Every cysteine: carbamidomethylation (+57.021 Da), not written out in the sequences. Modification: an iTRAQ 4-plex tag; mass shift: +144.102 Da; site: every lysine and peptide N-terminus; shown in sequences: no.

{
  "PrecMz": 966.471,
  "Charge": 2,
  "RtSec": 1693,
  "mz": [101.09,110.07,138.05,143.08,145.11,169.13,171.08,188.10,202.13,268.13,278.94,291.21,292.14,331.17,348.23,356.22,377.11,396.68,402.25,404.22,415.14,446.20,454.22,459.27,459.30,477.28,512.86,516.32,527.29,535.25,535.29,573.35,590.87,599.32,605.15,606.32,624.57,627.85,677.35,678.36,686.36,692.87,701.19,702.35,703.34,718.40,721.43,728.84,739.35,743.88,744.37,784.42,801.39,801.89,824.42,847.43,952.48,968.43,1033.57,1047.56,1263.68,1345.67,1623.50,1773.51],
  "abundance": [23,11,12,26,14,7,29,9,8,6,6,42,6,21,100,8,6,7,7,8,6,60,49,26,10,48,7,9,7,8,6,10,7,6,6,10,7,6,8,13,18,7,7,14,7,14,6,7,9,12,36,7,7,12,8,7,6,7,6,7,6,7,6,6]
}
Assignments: y1 at 291.21 | y2 at 348.23 | y3 at 477.28 | y4 at 606.32 | y5 at 677.35 | y6 at 824.42 | y10^2 at 743.88 | y11^2 at 801.39 | b2 at 331.17 | b3 at 446.20 | b4 at 718.40 | b5 at 847.43 | y3-H2O at 459.27 | int(KE) at 402.25 | intact tag at 145.11 | y11^2 13C at 801.89
Interpretation: ADDKETCFAEEGK (firm, 99%)
Formula: C73[13C]9H130N19[15N]3O29S; Calculated mass: 1930.9308 Da; Intensity explained: 44%; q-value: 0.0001; Taxon: Homo sapiens; Stretches of unproven order: A1-D2, T6-C7

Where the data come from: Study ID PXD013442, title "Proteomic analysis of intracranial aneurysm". Origin (species): Homo sapiens. Recorded for this sample: material: brain vessel tissue; groups in itraq mix: control and three intracranial aneurysm subgroups (pooled). Protease for the digest: trypsin. The spectra come from LTQ Orbitrap, and fragmentation was by HCD.